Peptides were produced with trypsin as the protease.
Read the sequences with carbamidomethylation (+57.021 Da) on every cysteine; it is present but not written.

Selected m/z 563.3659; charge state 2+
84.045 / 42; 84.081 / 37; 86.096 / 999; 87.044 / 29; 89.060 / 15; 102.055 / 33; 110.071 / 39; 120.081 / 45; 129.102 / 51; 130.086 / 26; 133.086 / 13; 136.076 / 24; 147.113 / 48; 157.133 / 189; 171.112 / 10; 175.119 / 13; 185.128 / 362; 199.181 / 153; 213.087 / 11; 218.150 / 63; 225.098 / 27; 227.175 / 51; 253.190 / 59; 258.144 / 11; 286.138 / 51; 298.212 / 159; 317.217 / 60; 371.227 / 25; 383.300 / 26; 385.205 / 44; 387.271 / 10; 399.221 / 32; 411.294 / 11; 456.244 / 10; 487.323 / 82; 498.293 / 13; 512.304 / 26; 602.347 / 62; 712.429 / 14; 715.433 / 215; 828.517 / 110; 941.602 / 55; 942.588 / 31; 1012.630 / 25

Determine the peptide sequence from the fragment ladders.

The precursor ion at m/z 563.3659 carries charge 2+, so its neutral mass is 1124.717 Da.

y series read C-terminus first; origin at water plus a proton (19.018):
y1 147.113: +128.095 = K
y2 218.150: +71.037 = A
y3 317.217: +99.067 = V
y5 487.323: +170.106 = a gap (could be A + V, or G + L/I, in either order)
y6 602.347: +115.024 = D
y7 715.433: +113.086 = L/I
y8 828.517: +113.084 = L/I
y9 941.602: +113.085 = L/I
y10 1012.630: +71.028 = A
Going from the last y ion to the whole peptide (MH+): 113.09 = L/I

b series read N-terminus first; origin at a proton (1.007):
b2 185.128: +184.121 = a gap (could be A + L/I, in either order)
b3 298.212: +113.084 = L/I
b4 411.294: +113.082 = L/I

These steps get as far as LALLLD<170.106>VAK, leaving the gaps open. Read L as L or I.

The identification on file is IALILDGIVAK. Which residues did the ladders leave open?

170.106: GI, 170.106 by calculation
Total: 1124.717 Da calculated, 1124.717 Da from the precursor.

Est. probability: 99%
Ions assigned:
m/z 86.10: immonium L/I
m/z 185.13: b2
m/z 715.43: y7
m/z 157.13: a2
m/z 298.21: b3
m/z 199.18: internal LI-CO
m/z 828.52: y8
m/z 487.32: y5
m/z 218.15: y2
m/z 602.35: y6
m/z 317.22: y3
m/z 941.60: y9
m/z 286.14: internal LDG
m/z 129.10: y1-H2O
m/z 227.18: internal LI
m/z 147.11: y1
m/z 385.21: internal DGIV
m/z 84.08: immonium K-NH3
m/z 399.22: internal ILDG
m/z 130.09: y1-NH3
m/z 383.30: a4
m/z 1012.63: y10
m/z 411.29: b4
m/z 171.11: internal GI